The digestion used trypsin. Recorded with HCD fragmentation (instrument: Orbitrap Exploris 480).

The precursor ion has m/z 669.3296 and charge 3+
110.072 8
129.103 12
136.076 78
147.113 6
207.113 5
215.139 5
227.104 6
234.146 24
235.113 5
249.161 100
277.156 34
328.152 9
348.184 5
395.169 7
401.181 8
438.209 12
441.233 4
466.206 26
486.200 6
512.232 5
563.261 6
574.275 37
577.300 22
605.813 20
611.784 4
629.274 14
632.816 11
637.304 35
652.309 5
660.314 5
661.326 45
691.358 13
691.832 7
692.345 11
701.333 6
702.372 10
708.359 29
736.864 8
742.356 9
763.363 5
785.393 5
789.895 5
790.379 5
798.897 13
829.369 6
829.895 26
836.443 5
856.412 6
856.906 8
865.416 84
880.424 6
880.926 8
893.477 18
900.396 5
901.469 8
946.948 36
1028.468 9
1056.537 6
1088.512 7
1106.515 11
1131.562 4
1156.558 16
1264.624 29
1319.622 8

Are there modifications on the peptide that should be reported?
Modifications to report: none.

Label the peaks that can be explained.
a2 = 249.161, y16 2+ = 865.416, imm Y = 136.076, y5 = 574.275, y17 2+ = 946.948, b2 = 277.156, y11 = 1264.624, internal-HEAQ = 466.206, internal-PHEAQK = 691.358, y11 2+ = 632.816, y12-H2O 2+ = 692.345, y6 = 702.372, b7 = 742.356, internal-PET = 328.152, y8 = 901.469, y13 2+ = 736.864, imm H = 110.072, b16 2+ isotope = 880.926, y16-NH3 2+ = 856.906, internal-GEAH = 395.169, y16-H2O 2+ = 856.412, internal-PE = 227.104, internal-PHEAQ = 563.261, b16 2+ = 880.424, internal-TL = 215.139

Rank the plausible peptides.
IYAGEAHPHEAQKPETLD
Confidence: almost certain, 99%

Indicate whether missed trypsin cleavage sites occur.
No missed sites.

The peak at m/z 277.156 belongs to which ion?
m/z 277.156 is assigned as b2, that is, the first 2 residues (IY), charge 1+.